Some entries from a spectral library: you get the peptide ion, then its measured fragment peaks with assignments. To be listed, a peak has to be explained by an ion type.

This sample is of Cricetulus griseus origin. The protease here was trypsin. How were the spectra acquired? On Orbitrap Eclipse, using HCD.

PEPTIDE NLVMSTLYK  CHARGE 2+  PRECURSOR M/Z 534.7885
129.102 <71> (y1-H2O)
130.086 <18> (y1-NH3)
136.075 <20> (immonium Y)
147.113 <32> (y1)
200.139 <100> (a2)
228.134 <33> (b2)
310.176 <16> (y2)
327.204 <13> (b3)
611.340 <16> (y5)
742.375 <41> (y6)
841.448 <52> (y7)
P(correct): 99%

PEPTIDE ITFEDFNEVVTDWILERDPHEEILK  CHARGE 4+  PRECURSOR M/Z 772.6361
215.139 <29> (b2)
392.146 <32> (internal FED)
433.241 <61> (y7++)
606.282 <17> (b5)
689.869 <18> (y11++)
746.407 <13> (y12++)
768.420 <12> (y6)
839.445 <13> (y13++)
865.483 <41> (y7)
896.962 <21> (y14++)
947.482 <82> (y15++)
996.416 <23> (b8)
997.019 <100> (y16++)
1046.555 <51> (y17++)
1111.077 <31> (y18++)
1168.086 <31> (y19++)
1168.588 <51> (y19++ 13C)
1241.630 <14> (y20++)
1299.139 <35> (y21++)
P(correct): 99%

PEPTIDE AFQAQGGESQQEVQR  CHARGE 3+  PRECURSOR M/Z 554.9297
175.119 <66> (y1)
187.071 <14> (internal GE)
191.117 <63> (a2)
198.086 <10> (internal SQ-H2O)
200.103 <20> (internal QA)
216.097 <23> (internal SQ)
219.112 <36> (b2)
244.092 <11> (internal GGE)
303.176 <40> (y2)
321.170 <9> (y5-H2O++)
347.172 <35> (b3)
402.244 <60> (y3)
418.206 <26> (b4)
429.207 <15> (y7-NH3++)
531.289 <80> (y4)
614.291 <11> (y11-H2O++)
614.783 <9> (y11-NH3++)
641.327 <8> (y5-H2O)
642.317 <26> (y5-NH3)
659.341 <100> (y5)
714.336 <9> (y13-NH3++)
770.378 <24> (y6-NH3)
787.401 <12> (y6)
874.436 <27> (y7)
1117.514 <18> (y10)
P(correct): 99%